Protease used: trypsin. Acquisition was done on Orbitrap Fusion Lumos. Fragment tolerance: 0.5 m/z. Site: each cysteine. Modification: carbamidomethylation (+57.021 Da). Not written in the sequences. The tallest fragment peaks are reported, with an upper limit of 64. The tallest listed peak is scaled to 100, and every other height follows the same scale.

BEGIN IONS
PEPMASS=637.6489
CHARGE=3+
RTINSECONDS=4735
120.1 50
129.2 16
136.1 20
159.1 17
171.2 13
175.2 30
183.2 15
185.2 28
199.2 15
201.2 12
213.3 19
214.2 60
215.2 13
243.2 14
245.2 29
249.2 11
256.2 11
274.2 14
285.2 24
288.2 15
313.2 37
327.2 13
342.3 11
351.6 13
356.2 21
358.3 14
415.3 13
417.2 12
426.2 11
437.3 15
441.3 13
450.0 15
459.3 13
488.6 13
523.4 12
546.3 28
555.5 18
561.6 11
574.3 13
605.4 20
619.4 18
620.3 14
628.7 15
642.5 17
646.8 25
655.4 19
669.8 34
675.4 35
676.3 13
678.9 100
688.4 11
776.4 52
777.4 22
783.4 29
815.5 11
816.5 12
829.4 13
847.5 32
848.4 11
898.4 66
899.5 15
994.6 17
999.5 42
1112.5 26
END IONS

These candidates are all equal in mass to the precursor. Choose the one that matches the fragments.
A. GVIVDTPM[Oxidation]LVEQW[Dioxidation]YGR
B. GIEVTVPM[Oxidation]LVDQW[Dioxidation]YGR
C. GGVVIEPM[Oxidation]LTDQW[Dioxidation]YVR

GGVVIEPM[Oxidation]LTDQW[Dioxidation]YVR, labeled C. Match counts for b and y ions: 2 for A, 2 for B and 14 for C.

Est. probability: 0.90
Ions assigned: 136.1 imm Y, 175.2 y1, 214.2 b3, 274.2 y2, 285.2 a4, 313.2 b4, 426.2 b5, 437.3 y3, 655.4 y4, 669.8 y10-H2O++, 678.9 y10++, 783.4 y5, 898.4 y6, 899.5 y6 M+1, 999.5 y7, 1112.5 y8